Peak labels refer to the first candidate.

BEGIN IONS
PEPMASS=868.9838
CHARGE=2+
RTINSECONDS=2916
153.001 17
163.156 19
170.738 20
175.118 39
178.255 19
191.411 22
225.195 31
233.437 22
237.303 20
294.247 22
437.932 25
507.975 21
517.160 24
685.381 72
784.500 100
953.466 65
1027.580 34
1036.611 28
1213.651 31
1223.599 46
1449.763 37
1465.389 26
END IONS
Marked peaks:
  175.118 y(1)
  784.500 y(7)
  1027.580 y(10)
  1213.651 y(12)
  685.381 y(13)^2+
  953.466 b(9)
  1223.599 b(12)
  1449.763 b(14)
  225.195 a(2)
Match: [Delta:H(2)C(2)]-ILDRGEAGDNVGLLLR
Assignment confidence: 0.30
Measured neutral mass: 1735.953 Da

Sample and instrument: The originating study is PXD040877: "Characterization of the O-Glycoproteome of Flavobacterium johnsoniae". Organism of origin: Flavobacterium johnsoniae UW101. Sample conditions: strain: UW101; extract: SDS-PAGE gel bands, trypsin digest. The proteins were cleaved with trypsin. Measured on Orbitrap Fusion Lumos.